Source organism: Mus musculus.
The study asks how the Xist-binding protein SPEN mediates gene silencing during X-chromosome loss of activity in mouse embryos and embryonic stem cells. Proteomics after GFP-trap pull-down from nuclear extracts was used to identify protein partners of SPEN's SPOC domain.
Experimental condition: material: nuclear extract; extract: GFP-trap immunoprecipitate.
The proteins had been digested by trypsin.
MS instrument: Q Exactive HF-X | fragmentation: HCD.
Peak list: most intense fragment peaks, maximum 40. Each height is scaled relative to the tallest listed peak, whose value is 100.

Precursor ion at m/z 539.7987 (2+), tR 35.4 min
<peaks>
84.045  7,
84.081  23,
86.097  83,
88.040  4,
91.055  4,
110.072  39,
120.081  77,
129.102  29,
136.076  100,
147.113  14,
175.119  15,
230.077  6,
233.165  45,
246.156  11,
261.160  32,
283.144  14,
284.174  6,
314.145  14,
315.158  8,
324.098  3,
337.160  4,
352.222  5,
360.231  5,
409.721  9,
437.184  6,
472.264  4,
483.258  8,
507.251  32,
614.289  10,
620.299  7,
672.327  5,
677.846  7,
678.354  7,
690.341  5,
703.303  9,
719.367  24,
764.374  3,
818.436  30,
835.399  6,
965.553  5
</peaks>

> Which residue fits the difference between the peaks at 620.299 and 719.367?
The separation is 99.068, consistent with valine (V) at residue mass 99.068.

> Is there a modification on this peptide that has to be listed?
Negative.

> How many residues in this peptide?
9 residues in total.

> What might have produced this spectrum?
{"LFVVDRSDK": "near certain, 99%"}

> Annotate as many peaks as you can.
imm. L/I = 86.097; imm. F = 120.081; a(2) = 233.165; b(2) = 261.160; y(7) = 818.436; y(1)-H2O = 129.102; y(6) = 719.367; imm. K-NH3 = 84.081; y(1) = 147.113; y(7)++ = 409.721; y(8)++ = 483.258; y(5) = 620.299; b(3) = 360.231; imm. D = 88.040

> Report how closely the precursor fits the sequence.
m/z (calc) = 539.7982; error = +0.9 ppm.

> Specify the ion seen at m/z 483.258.
What appears at m/z 483.258 is y(8)++, namely the last 8 residues (FVVDRSDK), charge 2+.

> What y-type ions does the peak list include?
y1, y5, y6, y7 and y8.